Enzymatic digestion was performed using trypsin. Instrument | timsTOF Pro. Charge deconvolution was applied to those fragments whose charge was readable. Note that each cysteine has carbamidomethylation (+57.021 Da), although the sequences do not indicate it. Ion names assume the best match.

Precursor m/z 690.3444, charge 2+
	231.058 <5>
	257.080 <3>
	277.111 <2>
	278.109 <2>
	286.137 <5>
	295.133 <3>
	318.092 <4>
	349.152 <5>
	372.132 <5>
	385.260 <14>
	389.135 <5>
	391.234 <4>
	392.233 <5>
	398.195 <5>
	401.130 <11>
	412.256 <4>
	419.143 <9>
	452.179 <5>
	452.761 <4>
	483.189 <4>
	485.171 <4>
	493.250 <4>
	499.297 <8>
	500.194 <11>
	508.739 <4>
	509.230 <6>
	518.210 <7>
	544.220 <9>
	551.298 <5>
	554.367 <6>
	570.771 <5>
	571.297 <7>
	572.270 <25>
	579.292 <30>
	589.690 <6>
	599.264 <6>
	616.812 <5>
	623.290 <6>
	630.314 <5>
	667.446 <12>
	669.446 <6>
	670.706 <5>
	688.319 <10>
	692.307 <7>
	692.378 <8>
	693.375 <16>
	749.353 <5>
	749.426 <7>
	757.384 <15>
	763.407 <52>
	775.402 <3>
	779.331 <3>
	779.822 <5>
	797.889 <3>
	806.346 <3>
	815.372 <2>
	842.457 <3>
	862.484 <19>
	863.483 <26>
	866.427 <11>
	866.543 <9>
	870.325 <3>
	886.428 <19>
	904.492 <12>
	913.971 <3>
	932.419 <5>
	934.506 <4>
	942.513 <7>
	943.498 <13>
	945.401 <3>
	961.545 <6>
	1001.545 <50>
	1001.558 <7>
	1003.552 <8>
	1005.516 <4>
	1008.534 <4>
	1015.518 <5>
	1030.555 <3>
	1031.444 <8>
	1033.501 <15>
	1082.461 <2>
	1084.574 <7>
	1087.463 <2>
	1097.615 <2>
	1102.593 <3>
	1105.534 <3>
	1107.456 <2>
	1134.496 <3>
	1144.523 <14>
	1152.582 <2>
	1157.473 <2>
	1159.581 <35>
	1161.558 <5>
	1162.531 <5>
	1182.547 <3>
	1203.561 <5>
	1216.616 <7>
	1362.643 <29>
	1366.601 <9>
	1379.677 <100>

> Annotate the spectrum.
579.292  y5
692.378  y6 +I
763.407  y7 +A
862.484  y8 +V
961.545  y9 +V
318.092  b3 +SDD
419.143  b4 +T
518.210  b5 +V
688.319  b7 +VA
401.130  b4-18
500.194  b5-18
599.264  b6-18

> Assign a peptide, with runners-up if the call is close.
SDDTVVAIPYGSR
Estimated confidence: 99%

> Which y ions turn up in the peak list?
y5, y6, y7, y8 and y9.

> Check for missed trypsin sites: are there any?
Zero.